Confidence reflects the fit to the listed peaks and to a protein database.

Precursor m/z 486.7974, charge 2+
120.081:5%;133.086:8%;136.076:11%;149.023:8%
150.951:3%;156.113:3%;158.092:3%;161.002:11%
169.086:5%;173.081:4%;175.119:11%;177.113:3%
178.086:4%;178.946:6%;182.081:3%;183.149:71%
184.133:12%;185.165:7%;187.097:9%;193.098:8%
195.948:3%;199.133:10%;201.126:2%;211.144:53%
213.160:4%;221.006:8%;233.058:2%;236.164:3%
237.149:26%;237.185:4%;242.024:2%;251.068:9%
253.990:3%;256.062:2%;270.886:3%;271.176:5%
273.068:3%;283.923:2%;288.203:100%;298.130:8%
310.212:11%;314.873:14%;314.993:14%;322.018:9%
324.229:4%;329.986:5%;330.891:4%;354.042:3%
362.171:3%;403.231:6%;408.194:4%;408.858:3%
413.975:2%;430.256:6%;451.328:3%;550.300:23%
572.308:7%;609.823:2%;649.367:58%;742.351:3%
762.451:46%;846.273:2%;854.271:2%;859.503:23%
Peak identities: 175.119 [y1+ +R] | 288.203 [y2+ +L] | 403.231 [y3+ +D] | 550.300 [y4+ +F] | 649.367 [y5+ +V] | 762.451 [y6+ +L] | 859.503 [y7+ +P] | 430.256 [y7++] | 211.144 [b2+ +IP] | 324.229 [b3+ +L] | 158.092 [y1-NH3+] | 271.176 [y2-NH3+] | 183.149 [a2+] | 185.165 [LV-CO internal] | 213.160 [LV internal] | 310.212 [PLV internal] | 362.171 [VFD internal] | 572.308 [PLVFD internal] | 120.081 [immonium F]
Peptide candidates:
#1 IPLVFDLR, probability 99%
Molecular formula: C47H77N11O11; Calculated mass: 971.5804 Da; Error: -0.2 ppm; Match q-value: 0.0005; Protein's organism: Echinicola pacifica; Precursor neutral mass: 971.580 Da; Order not shown by the fragments: none

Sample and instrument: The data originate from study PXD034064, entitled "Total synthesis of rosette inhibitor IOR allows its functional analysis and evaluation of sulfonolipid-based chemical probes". Cleaved with trypsin.